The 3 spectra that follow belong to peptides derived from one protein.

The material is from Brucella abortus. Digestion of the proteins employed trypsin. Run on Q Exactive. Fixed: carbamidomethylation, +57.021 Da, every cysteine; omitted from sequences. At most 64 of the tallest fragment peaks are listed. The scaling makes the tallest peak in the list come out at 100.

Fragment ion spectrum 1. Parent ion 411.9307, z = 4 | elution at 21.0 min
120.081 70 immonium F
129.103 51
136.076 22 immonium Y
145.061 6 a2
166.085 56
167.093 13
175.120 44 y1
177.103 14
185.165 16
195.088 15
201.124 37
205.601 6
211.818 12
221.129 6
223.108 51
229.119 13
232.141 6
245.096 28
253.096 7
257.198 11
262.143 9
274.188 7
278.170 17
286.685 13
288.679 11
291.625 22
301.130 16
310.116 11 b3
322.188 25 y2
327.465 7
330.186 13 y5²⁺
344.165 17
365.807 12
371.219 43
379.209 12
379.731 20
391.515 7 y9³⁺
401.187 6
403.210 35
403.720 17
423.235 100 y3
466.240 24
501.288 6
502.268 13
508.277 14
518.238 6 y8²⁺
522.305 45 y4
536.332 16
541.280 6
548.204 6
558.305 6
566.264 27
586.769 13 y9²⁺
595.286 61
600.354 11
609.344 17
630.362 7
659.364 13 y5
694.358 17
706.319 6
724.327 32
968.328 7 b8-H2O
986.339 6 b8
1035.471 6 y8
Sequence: DGHYHDCTHVTFR
Confidence in the match: 99%

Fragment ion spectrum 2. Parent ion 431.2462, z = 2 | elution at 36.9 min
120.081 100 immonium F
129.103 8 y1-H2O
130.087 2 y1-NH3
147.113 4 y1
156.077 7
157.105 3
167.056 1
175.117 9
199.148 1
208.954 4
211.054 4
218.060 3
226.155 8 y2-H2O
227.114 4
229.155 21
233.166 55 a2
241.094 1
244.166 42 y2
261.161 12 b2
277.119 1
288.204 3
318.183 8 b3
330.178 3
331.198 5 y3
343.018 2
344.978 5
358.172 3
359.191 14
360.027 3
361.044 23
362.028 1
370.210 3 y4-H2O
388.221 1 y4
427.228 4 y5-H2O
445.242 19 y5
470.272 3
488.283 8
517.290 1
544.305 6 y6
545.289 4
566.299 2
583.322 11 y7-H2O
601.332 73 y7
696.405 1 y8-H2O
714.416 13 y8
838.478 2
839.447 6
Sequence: FLGVGGSPK
Confidence in the match: 99%

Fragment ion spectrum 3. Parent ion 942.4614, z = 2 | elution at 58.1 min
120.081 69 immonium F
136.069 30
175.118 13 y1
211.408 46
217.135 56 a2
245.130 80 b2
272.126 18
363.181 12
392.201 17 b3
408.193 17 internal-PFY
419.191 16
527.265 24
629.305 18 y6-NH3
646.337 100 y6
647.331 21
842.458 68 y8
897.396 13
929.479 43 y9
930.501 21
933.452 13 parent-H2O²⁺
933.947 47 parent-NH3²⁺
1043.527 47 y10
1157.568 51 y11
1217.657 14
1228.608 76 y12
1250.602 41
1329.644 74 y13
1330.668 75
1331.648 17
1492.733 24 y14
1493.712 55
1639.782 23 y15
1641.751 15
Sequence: FPFYTANNSPVPYGGPR
Confidence in the match: 99%

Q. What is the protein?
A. Glutamate--cysteine ligase (BruAb2_0469, Q578P3).

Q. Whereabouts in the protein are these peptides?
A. FPFYTANNSPVPYGGPR (40-56), FLGVGGSPK (135-143), DGHYHDCTHVTFR (271-283).

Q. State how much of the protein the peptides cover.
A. Sequence coverage is 9% (39 of 457 residues).